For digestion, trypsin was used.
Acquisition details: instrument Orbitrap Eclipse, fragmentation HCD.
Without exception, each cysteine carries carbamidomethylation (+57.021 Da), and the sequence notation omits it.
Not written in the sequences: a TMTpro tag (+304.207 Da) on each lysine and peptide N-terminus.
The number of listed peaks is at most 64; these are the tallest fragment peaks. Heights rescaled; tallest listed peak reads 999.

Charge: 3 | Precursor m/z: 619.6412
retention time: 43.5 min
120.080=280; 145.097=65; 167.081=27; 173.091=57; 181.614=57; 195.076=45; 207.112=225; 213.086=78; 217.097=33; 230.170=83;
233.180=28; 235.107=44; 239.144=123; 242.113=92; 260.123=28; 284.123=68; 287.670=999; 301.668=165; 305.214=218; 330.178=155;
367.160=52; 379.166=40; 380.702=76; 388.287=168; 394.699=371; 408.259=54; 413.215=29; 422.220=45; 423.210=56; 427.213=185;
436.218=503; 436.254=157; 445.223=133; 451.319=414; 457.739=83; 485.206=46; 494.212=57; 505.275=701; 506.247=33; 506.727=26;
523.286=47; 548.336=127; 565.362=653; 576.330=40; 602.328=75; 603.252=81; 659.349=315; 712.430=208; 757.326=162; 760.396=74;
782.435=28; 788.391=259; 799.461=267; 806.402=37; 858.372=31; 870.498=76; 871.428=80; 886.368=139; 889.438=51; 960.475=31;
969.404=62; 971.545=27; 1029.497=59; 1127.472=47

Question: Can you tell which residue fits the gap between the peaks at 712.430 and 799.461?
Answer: The step is 87.031; serine (S) has residue mass 87.032 and matches it.

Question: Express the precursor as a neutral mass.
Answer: The expression (m/z − 1.00728) × 3 evaluates to 1855.902 Da.

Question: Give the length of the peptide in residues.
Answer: The peptide is 11 residues long.

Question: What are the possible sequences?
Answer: MS[Phospho]PGETASFNK (0.99)

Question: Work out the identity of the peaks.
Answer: y1+ (451.319), y2+ (565.362), y3+ (712.430), y4+ (799.461), y5+ (870.498), y6+ (971.545), b1+ (436.254), b2+ (603.252), b4+ (757.326), b5+ (886.368), y2-NH3+ (548.336), y4-NH3+ (782.435), b2-H3PO4+ (505.275), b3-H3PO4+ (602.328), b4-H3PO4+ (659.349), b5-H3PO4+ (788.391), b6-H3PO4+ (889.438), b6-H2O+ (969.404), b7-H3PO4+ (960.475), b8-H2O+ (1127.472), a1+ (408.259), a5+ (858.372), internal TA-CO (145.097), internal TA (173.091), internal SF-CO (207.112), internal SF-H2O (217.097), internal SF (235.107), internal TAS-H2O (242.113), internal TAS (260.123), internal PGE (284.123), imm. F (120.080), whole tag (305.214)

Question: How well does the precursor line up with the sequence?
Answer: Calculated m/z: 619.6418; error: -1.0 ppm.

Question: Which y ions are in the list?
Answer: y1, y2, y3, y4, y5 and y6.

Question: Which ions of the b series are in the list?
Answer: b1, b2, b4 and b5.